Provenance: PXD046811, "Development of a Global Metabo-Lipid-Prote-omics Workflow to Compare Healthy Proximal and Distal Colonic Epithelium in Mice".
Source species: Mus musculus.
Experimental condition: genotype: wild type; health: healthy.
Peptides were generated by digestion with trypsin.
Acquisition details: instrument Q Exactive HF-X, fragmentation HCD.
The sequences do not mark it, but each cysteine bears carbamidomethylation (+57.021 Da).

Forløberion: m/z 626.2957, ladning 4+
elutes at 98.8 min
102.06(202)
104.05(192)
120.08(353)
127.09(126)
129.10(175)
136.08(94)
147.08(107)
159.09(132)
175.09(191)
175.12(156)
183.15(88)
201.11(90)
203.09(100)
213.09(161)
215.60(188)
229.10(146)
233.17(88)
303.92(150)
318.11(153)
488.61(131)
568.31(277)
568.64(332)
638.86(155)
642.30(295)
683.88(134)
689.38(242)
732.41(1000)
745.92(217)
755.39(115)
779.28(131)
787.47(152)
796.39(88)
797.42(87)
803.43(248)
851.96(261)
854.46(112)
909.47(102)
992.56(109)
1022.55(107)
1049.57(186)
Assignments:
y1 +R	175.12
y11++	683.88
y12++ +P	732.41
y12+++	488.61
b6	779.28
Imm-E	102.06
Imm-M	104.05
Imm-F	120.08
Imm-Y	136.08
Interpretation: KCCESNMEPLFEGYIEALRR
Estimated confidence: weak
Runners-up: nothing close
Neutral mass: 2501.154 Da